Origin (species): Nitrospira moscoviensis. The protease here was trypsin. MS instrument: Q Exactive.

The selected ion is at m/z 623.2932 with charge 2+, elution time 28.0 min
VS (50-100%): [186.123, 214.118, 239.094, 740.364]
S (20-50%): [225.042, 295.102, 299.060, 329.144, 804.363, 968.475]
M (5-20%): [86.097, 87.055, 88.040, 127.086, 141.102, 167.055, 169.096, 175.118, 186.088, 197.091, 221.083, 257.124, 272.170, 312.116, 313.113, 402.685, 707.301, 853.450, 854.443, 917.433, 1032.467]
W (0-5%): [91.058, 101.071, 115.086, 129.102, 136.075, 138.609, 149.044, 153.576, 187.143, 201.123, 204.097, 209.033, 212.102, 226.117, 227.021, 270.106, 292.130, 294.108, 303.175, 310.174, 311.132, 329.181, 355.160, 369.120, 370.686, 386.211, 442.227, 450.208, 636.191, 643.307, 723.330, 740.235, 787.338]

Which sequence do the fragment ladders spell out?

Neutral mass 1244.572 Da (precursor m/z 623.2932, 2+).

Reading the y ions from the C-terminus, with water plus a proton (19.018) as the start:
y1 175.118: +156.100 = R
y2 303.175: +128.057 = Q
y3 450.208: +147.033 = M(+15.99)
y5 707.301: +257.093 = a gap, perhaps E + Q
y6 804.363: +97.062 = P
y7 917.433: +113.070 = L/I
y8 1032.467: +115.034 = D
Last y ion to whole peptide (MH+): 213.11 = a gap, perhaps G + R, or N + V

b ions read from the N-terminal end; the starting point is a proton (1.007):
b2 214.118: +213.111 = a gap, perhaps G + R, or N + V
b3 329.144: +115.026 = D
b4 442.227: +113.083 = L/I

These singly charged ions give only part of the sequence: {213.111}DLP{257.093}M[+15.9949]QR. I and L are not distinguished.

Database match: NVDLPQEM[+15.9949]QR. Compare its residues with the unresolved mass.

NV accounts for the 213.111 gap (calc. 213.111).
QE accounts for the 257.093 gap (calc. 257.101).
Peptide mass: 1244.582 Da (calculated).

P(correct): 0.99
Labelled peaks:
m/z 86.097: Imm-L/I
m/z 87.055: a1
m/z 88.040: Imm-D
m/z 101.071: Imm-Q
m/z 175.118: y1
m/z 186.123: a2
m/z 197.091: b2-17
m/z 214.118: b2
m/z 226.117: internal PQ
m/z 303.175: y2
m/z 311.132: b3-18
m/z 312.116: b3-17
m/z 329.144: b3
m/z 355.160: internal PQE
m/z 370.686: y6-64(2+)
m/z 386.211: y3-64
m/z 402.685: y6(2+)
m/z 442.227: b4
m/z 450.208: y3
m/z 643.307: y5-64
m/z 707.301: y5
m/z 740.364: y6-64
m/z 787.338: y6-17
m/z 804.363: y6
m/z 853.450: y7-64
m/z 917.433: y7
m/z 968.475: y8-64
m/z 1032.467: y8